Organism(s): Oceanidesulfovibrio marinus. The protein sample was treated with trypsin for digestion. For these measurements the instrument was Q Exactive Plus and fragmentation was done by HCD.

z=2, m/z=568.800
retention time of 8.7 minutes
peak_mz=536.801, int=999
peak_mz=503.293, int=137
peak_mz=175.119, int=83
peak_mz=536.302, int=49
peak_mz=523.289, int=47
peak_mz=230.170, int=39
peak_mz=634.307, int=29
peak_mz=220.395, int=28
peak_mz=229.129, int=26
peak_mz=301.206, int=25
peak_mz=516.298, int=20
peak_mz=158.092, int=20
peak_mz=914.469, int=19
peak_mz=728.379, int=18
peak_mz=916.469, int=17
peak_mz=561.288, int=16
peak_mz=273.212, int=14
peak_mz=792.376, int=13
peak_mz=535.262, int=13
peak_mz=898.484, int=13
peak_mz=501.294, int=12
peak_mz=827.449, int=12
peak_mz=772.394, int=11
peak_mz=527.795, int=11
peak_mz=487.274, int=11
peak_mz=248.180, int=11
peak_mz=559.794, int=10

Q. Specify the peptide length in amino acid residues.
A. The peptide is 9 residues long.

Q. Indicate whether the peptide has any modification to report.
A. Yes. To report: a TMT 6/10/11-plex tag on the N-terminus and oxidation on M3.

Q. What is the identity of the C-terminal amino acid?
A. That is arginine (R).

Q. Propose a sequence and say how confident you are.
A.
* [TMT6plex]-AAM[Oxidation]DTGVAR, probability 99%

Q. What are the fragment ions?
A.
y1-17 158.092
y1 175.119
y2-17 229.129
cleaved tag 230.170
a1 273.212
b1 301.206
y5 503.293
prec-64^2 536.801
prec-18^2 559.794
b4 634.307
b6-64 728.379
y8-64 772.394
b6 792.376
b7-64 827.449
b8-64 898.484

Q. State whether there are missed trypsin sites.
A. None.